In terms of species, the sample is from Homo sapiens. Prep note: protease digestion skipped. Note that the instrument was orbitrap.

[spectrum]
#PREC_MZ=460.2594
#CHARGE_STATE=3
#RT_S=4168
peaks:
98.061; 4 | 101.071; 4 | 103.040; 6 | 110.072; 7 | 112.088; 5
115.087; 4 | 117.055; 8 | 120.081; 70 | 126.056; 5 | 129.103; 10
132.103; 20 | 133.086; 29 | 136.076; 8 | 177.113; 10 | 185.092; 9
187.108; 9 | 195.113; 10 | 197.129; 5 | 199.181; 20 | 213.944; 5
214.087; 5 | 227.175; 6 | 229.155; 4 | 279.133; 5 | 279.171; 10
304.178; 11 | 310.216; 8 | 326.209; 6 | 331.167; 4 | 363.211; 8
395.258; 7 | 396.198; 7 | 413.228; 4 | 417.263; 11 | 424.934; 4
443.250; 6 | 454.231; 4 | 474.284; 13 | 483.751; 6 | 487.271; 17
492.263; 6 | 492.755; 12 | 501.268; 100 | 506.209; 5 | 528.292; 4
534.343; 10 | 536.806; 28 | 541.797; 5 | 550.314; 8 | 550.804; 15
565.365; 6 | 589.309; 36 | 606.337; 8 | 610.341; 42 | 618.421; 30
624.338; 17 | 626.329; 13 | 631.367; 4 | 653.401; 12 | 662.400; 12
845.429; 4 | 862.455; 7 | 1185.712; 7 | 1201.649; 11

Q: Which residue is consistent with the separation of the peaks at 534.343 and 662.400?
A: The gap equals 128.057 and corresponds to glutamine (Q), which has a residue mass of 128.059.

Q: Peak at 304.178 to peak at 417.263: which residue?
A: A residue mass of 113.084, that of leucine or isoleucine (L/I), matches the observed gap of 113.085.

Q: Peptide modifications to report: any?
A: No, none.

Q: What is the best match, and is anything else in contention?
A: RFLGDQQRVFL, 99%

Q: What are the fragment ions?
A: 501.268 b(8)++; 120.081 immonium F; 589.309 b(5); 132.103 y(1); 624.338 b(10)++; 550.804 b(9)++; 474.284 b(4); 662.400 y(5); 492.755 b(8)-NH3++; 417.263 b(3); 304.178 b(2); 534.343 y(4); 279.171 y(2); 492.263 b(8)-H2O++; 541.797 b(9)-H2O++; 112.088 immonium R-NH3; 845.429 b(7); 101.071 immonium Q; 413.228 int QQR

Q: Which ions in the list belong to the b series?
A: b2, b3, b4, b5, b7, b8, b9 and b10.

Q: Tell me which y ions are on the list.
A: y1, y2, y4 and y5.